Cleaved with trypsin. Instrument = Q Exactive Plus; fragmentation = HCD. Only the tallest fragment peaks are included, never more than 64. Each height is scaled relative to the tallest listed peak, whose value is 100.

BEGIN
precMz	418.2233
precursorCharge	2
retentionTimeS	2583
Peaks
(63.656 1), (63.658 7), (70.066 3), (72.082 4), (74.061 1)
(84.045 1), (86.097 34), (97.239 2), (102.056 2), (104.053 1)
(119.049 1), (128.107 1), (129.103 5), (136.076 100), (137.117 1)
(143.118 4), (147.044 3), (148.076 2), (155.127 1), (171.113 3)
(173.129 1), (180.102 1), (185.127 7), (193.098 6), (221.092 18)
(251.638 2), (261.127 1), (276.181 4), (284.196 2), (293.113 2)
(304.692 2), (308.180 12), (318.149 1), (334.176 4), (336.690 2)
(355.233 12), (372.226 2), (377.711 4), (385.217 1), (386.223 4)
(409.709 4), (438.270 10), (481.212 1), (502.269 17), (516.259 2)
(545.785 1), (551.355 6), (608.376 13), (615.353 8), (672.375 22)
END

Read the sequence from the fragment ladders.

The precursor sits at m/z 418.2233 with charge 2+, so the neutral mass is 834.432 Da.

Reading the y ions from the C-terminus, with water plus a proton (19.018) as the start:
y1 185.127: +166.109 = R(+10.01)
y2 284.196: +99.069 = V
y3 355.233: +71.037 = A
y4 502.269: +147.036 = M(+15.99)
y5 615.353: +113.084 = L/I
y6 672.375: +57.022 = G
The last y ion falls 163.06 short of MH+, which corresponds to Y

Beginning at a proton (1.007), read the b ions from the N-terminus:
b2 221.092: +220.085 = tentatively G + Y, order unknown
b3 334.176: +113.084 = L/I
b4 481.212: +147.036 = M(+15.99)
The last b ion falls 336.22 short of MH+ minus water, which corresponds to a gap of unknown composition

The peptide that matches is YGLM(+15.99)AVR(+10.01), with a calculated mass of 834.430 Da. The mass differences alone cannot distinguish L from I.

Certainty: 0.99
Fragment annotation: {"y1": 185.127, "y2": 284.196, "y3": 355.233, "y4": 502.269, "y4++": 251.638, "y5": 615.353, "y5++": 308.180, "y6": 672.375, "y6++": 336.690, "b2": 221.092, "b3": 334.176, "b4": 481.212, "y4-CH4SO": 438.270, "y5-CH4SO": 551.355, "y5-CH4SO++": 276.181, "y6-CH4SO": 608.376, "y6-CH4SO++": 304.692, "a2": 193.098, "precursor-CH4SO++": 386.223, "precursor-NH3++": 409.709, "int GL-CO": 143.118, "int GL": 171.113, "int LM(+15.99)": 261.127, "int GLM(+15.99)": 318.149, "V immonium": 72.082, "L/I immonium": 86.097, "M immonium": 104.053, "Y immonium": 136.076}